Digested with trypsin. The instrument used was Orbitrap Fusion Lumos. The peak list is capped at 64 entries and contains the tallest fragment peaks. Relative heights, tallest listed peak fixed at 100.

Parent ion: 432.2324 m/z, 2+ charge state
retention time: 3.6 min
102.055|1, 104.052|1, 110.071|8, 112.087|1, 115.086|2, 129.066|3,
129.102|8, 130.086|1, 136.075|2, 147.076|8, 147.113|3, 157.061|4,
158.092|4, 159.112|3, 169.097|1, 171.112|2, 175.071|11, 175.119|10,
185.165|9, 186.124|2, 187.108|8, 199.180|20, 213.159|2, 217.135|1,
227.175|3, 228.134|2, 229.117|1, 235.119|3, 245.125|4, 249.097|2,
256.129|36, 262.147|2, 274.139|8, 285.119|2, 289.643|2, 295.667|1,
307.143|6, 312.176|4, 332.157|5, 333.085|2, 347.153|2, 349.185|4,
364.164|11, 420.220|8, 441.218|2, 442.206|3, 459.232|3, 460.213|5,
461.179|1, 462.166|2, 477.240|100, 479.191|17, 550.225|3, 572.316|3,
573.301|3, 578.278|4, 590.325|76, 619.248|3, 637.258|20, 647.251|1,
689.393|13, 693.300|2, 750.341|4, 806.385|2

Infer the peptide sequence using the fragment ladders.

Neutral mass 862.450 Da (precursor m/z 432.2324, 2+).

y-ion series, C-terminus onward, starting at 19.018 (water plus a proton):
y1 175.119: +156.101 = R
y3 349.185: +174.066 = maybe S + S
y4 420.220: +71.035 = A
y5 477.240: +57.020 = G
y6 590.325: +113.085 = L/I
y7 689.393: +99.068 = V
From the last y ion to the whole peptide (MH+): 174.06 = maybe S + S

b ions, from the N-terminus, starting at a proton (1.007):
b2 175.071: +174.064 = maybe S + S
b3 274.139: +99.068 = V

Reading, N- to C-terminus: <gap 174.064>VLGA<gap 174.066>R (unresolved stretches are given as masses). Each L may be isoleucine.

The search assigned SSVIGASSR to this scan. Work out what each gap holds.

The gap of 174.064 is SS, calculated 174.064.
The gap of 174.066 is SS, calculated 174.064.
The peptide's calculated mass is 862.451 Da.

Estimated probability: 99%
Marked peaks: 477.240 [y5]; 590.325 [y6]; 256.129 [b3-H2O]; 689.393 [y7]; 175.071 [b2]; 175.119 [y1]; 185.165 [int. VI-CO]; 187.108 [int. SV]; 420.220 [y4]; 147.076 [a2]; 274.139 [b3]; 460.213 [y5-NH3]; 332.157 [y3-NH3]; 349.185 [y3]; 157.061 [b2-H2O]; 245.125 [y2-NH3]; 158.092 [y1-NH3]; 129.066 [int. GA]; 572.316 [y6-H2O]; 573.301 [y6-NH3]; 459.232 [y5-H2O]; 159.112 [int. SV-CO]; 213.159 [int. VI]; 171.112 [int. IG]; 112.087 [immonium R-NH3]; 295.667 [y6++]; 169.097 [int. SV-H2O]